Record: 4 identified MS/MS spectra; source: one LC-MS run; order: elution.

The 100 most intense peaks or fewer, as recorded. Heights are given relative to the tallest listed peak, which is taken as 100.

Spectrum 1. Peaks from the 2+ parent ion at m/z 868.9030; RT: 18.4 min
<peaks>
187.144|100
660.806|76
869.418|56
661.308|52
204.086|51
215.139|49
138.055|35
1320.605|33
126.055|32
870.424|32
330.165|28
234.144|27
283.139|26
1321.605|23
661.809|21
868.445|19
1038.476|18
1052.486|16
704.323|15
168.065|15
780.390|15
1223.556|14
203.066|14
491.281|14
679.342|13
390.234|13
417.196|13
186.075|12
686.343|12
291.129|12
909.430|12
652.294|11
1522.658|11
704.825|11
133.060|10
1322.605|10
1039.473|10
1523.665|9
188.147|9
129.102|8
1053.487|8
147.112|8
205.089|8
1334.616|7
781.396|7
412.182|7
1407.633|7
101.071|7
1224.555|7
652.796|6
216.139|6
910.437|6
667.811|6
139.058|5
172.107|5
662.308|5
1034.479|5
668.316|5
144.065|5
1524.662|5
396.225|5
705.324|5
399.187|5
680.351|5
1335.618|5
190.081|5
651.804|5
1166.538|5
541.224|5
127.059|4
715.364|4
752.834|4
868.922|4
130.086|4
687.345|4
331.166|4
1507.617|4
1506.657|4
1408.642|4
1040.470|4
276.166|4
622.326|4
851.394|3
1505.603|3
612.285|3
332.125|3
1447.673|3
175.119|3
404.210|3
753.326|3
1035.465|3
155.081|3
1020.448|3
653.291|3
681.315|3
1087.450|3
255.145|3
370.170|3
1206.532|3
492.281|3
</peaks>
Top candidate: TIDSPGQEETGMTGVSK 99%
PTMs: none | Error: -1.1 ppm | Explained intensity: 65% | Bonds covered: 14 of 16
Fragment matches: 187.144 (a2), 660.806 (y13^2), 661.308 (y13^2 isotope), 215.139 (b2), 1320.605 (y13), 330.165 (b3), 234.144 (y2), 283.139 (int. PGQ), 1321.605 (y13 isotope), 661.809 (y13^2 2nd isotope), 1038.476 (y10), 704.323 (y14^2), 780.390 (y8), 1223.556 (y12), 203.066 (int. DS), 491.281 (y5), 679.342 (y7), 390.234 (y4), 417.196 (b4), 909.430 (y9), 652.294 (y13-NH3^2), 1522.658 (y15), 704.825 (y14^2 isotope), 1322.605 (y13 2nd isotope), 1039.473 (y10 isotope), 1523.665 (y15 isotope), 188.147 (a2 isotope), 129.102 (y1-H2O), 147.112 (y1), 781.396 (y8 isotope), 412.182 (int. PGQE), 1407.633 (y14), 101.071 (immonium Q), 1224.555 (y12 isotope), 652.796 (y13-NH3^2 isotope), 216.139 (b2 isotope), 910.437 (y9 isotope), 662.308 (y13^2 3rd isotope), 1524.662 (y15 2nd isotope), 705.324 (y14^2 2nd isotope), 399.187 (b4-H2O), 680.351 (y7 isotope), 651.804 (y13-H2O^2), 1166.538 (y11), 541.224 (int. PGQEE), 752.834 (y15-H2O^2), 130.086 (y1-NH3), 331.166 (b3 isotope), 1408.642 (y14 isotope), 1040.470 (y10 2nd isotope), 622.326 (y6), 612.285 (y12^2), 753.326 (y15-NH3^2), 155.081 (int. PG), 681.315 (b7-H2O), 370.170 (int. SPGQ), 1206.532 (y12-NH3), 492.281 (y5 isotope)

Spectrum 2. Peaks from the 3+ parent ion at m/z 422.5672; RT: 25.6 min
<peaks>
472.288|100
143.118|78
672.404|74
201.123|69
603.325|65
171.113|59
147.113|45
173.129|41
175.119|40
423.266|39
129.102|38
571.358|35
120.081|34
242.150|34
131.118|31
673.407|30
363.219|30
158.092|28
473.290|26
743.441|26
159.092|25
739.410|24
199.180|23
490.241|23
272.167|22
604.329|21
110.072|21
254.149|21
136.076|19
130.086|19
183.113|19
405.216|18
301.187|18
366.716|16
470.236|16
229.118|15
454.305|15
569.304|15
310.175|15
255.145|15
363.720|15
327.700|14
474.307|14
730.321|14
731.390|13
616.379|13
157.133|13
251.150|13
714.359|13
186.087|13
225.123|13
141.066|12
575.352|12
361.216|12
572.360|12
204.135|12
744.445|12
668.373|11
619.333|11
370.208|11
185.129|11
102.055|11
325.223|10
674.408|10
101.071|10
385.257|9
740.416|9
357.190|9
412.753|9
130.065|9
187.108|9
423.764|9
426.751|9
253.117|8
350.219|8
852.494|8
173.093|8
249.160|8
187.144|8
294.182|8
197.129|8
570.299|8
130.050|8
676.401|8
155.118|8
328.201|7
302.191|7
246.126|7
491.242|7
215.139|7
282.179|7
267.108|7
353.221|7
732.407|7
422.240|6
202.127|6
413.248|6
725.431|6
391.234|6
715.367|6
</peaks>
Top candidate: NADIIAVVHEGK 90%
PTMs: none | Error: +1.8 ppm | Explained intensity: 16% | Bonds covered: 8 of 11
Fragment matches: 147.113 (y1), 129.102 (y1-H2O), 158.092 (a2), 739.410 (y7), 110.072 (immonium H), 130.086 (y1-NH3), 470.236 (y4), 569.304 (y5), 186.087 (b2), 204.135 (y2), 668.373 (y6), 370.208 (y7^2), 102.055 (immonium E), 740.416 (y7 isotope), 187.108 (y2-NH3), 426.751 (y8^2), 852.494 (y8)

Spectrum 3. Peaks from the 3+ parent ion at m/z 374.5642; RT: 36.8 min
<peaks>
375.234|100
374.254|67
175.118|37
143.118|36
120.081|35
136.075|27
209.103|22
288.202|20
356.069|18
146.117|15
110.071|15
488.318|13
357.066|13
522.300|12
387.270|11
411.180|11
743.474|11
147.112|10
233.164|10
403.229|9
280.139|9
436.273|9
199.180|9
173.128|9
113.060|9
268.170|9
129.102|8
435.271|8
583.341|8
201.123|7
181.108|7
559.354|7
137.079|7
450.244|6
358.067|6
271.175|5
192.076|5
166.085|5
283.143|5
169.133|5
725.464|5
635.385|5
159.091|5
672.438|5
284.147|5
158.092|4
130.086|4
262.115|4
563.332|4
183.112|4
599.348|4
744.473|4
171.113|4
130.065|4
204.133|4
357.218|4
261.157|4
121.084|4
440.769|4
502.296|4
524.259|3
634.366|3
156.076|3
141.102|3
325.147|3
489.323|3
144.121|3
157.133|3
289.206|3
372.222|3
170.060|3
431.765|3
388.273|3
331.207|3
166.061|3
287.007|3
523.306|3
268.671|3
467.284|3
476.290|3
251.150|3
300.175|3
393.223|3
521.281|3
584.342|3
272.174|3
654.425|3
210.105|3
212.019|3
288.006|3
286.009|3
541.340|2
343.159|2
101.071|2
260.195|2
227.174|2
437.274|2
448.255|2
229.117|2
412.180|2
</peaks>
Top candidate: GIAHALATVLR 99%
PTMs: none | Error: -0.8 ppm | Explained intensity: 28% | Bonds covered: 9 of 10
Fragment matches: 175.118 (y1), 143.118 (a2), 288.202 (y2), 110.071 (immonium H), 488.318 (y4), 387.270 (y3), 743.474 (y7), 280.139 (int. AHA), 559.354 (y5), 450.244 (b5), 271.175 (y2-NH3), 725.464 (y7-H2O), 672.438 (y6), 158.092 (y1-NH3), 563.332 (b6), 744.473 (y7 isotope), 171.113 (b2), 440.769 (y8^2), 634.366 (b7), 489.323 (y4 isotope), 144.121 (a2 isotope), 289.206 (y2 isotope), 431.765 (y8-H2O^2), 388.273 (y3 isotope), 467.284 (y9-H2O^2), 476.290 (y9^2), 393.223 (int. IAHA), 654.425 (y6-H2O), 541.340 (y5-H2O)

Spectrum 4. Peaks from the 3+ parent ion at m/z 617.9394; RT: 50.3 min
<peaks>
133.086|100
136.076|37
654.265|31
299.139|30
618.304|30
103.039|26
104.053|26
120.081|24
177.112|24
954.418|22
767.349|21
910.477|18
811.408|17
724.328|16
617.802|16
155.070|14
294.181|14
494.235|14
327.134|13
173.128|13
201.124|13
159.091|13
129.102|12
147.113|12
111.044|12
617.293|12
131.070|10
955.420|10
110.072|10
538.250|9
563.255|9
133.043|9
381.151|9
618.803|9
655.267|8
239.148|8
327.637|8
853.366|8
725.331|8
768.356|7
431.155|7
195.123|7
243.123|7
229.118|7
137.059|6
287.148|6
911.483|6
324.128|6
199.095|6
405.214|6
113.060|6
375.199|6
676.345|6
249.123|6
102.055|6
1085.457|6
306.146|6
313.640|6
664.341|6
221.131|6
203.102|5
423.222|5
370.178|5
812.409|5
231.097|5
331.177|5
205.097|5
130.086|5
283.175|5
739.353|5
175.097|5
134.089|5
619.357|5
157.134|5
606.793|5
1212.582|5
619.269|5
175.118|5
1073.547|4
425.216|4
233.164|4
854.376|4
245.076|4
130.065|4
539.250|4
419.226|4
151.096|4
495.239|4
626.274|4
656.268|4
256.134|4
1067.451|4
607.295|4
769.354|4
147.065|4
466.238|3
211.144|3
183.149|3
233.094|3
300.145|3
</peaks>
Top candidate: DAHGIC[+57.0215]IMTEWDEFK 99%
PTMs: carbamidomethylation on C6 | Error: -0.2 ppm | Explained intensity: 36% | Bonds covered: 12 of 14
Fragment matches: 654.265 (b6), 104.053 (immonium M), 120.081 (immonium F), 954.418 (y7), 767.349 (b7), 724.328 (y5), 294.181 (y2), 494.235 (b5), 159.091 (immonium W), 129.102 (y1-H2O), 147.113 (y1), 955.420 (y7 isotope), 110.072 (immonium H), 538.250 (y4), 133.043 (immonium C(cam)), 381.151 (b4), 655.267 (b6 isotope), 853.366 (y6), 725.331 (y5 isotope), 768.356 (b7 isotope), 431.155 (int. EWD), 324.128 (b3), 405.214 (y3-H2O), 102.055 (immonium E), 1085.457 (y8), 423.222 (y3), 130.086 (y1-NH3), 739.353 (a7), 854.376 (y6 isotope), 539.250 (y4 isotope), 495.239 (b5 isotope), 626.274 (a6), 656.268 (b6 2nd isotope), 1067.451 (y8-H2O), 769.354 (b7 2nd isotope), 466.238 (a5)

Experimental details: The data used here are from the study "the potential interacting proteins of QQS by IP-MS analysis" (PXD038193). The origin of the sample is Arabidopsis thaliana. Recorded for this sample: material: anthers; time: flower stage 12-15; genotype: wild type; extract: anti-FLAG immunoprecipitation. The proteins were cleaved with trypsin. Acquisition: HCD on LTQ.